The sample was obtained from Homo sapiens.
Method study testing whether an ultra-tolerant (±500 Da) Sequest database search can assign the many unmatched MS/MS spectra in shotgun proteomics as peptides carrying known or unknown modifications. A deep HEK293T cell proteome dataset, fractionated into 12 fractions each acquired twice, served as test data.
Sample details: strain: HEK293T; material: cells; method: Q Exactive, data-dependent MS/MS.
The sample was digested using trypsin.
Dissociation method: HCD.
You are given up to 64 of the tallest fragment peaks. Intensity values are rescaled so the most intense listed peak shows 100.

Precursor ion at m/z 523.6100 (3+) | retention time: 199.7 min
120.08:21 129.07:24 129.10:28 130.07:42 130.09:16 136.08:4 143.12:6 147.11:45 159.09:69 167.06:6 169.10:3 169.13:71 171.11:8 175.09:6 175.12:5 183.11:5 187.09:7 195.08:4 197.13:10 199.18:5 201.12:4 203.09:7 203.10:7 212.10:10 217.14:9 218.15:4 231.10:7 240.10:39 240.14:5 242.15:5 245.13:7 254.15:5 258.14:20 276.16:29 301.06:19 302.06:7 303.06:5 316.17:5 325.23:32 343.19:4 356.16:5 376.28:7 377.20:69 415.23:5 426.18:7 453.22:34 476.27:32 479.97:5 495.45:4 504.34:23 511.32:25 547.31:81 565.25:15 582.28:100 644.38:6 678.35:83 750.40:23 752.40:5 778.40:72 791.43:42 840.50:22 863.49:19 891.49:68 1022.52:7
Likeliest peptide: [Gln->pyro-Glu]-QQWRPVLMAVTEK (confidence 0.90)
Modifications: cyclisation to pyroglutamate on the N-terminus | Mass error: -6.3 ppm | Matched intensity: 78% | Protein match: Beta-2-syntrophin (SNTB2, Q13425) | Location: 343-355 | Organism: Homo sapiens | Neutral mass: 1567.808 Da | Residues whose order the peaks leave open: Q1-Q2, P5-V6
Annotation: y1 147.11 | y2 276.16 | y3 377.20 | y4 476.27 | y5 547.31 | y6 678.35 | y7 791.43 | b2 240.10 | b3 426.18 | b4 582.28 | b6 778.40 | b7 891.49 | b8 1022.52 | y1-H2O 129.10 | y1-NH3 130.09 | y2-H2O 258.14 | y2-NH3++ 130.07 | b4-NH3 565.25 | a2 212.10 | a6 750.40 | a7 863.49 | internal AV-CO 143.12 | internal PV-CO 169.13 | internal AV 171.11 | internal MA-CO 175.09 | internal VT-H2O 183.11 | internal PV 197.13 | internal VT 201.12 | internal MA 203.09 | internal TE-CO 203.10 | internal LM-CO 217.14 | internal TE 231.10 | internal LM 245.13 | internal LMA 316.17 | internal VLMA 415.23 | imm(W) 159.09